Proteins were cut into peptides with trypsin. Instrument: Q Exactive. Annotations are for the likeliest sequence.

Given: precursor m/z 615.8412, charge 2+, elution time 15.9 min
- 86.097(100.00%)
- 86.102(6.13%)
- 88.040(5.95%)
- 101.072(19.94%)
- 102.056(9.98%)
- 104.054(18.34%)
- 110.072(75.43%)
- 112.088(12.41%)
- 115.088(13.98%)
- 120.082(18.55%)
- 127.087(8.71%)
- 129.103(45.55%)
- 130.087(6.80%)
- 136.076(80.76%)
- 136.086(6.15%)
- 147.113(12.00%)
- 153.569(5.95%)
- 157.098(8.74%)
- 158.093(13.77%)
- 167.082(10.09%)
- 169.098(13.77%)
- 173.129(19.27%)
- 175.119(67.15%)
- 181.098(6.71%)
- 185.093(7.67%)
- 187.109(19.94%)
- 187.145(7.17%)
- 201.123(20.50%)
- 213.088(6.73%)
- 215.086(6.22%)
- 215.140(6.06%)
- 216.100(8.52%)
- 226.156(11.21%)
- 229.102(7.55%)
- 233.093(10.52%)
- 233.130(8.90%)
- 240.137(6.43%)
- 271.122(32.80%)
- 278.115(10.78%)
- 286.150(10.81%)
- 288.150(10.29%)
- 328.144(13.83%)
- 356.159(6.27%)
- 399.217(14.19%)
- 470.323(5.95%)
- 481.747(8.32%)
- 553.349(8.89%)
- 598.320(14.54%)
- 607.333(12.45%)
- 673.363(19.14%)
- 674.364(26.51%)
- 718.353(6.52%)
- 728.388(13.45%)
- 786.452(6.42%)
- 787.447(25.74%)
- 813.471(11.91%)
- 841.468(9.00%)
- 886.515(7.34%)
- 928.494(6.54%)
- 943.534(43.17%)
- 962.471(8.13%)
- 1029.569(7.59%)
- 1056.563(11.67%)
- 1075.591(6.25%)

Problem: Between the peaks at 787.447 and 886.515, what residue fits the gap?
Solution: Subtraction gives 99.068, which matches the residue mass of valine (V) (99.068).

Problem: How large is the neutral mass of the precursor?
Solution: Taking the proton mass 1.00728 off the m/z and then multiplying by 2 gives 1229.668 Da.

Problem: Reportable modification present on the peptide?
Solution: None to report.

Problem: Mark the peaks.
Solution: 175.119 (y1); 674.364 (y6); 787.447 (y7); 886.515 (y8); 943.534 (y9); 288.150 (b2); 728.388 (b7); 841.468 (b8); 928.494 (b9); 1056.563 (b10); 158.093 (y1-17); 286.150 (y2-17); 271.122 (b2-17); 328.144 (b3-17); 607.333 (prec-17^2+); 86.097 (immonium L/I); 101.072 (immonium Q); 104.054 (immonium M); 112.088 (immonium R-17)

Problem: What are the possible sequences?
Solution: MRGVLGNLSQR
P(correct): 99%
Next best: none found

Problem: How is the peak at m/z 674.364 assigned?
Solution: m/z: 674.364 | Ion: y6 | Description: the last 6 residues (GNLSQR), charge 1+

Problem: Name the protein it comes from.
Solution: ATP synthase gamma chain (atpG, A0A0K2G6Y5), residues 49 to 59.

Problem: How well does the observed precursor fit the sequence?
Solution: By calculation the m/z is 615.8404, which means an error of +1.3 ppm.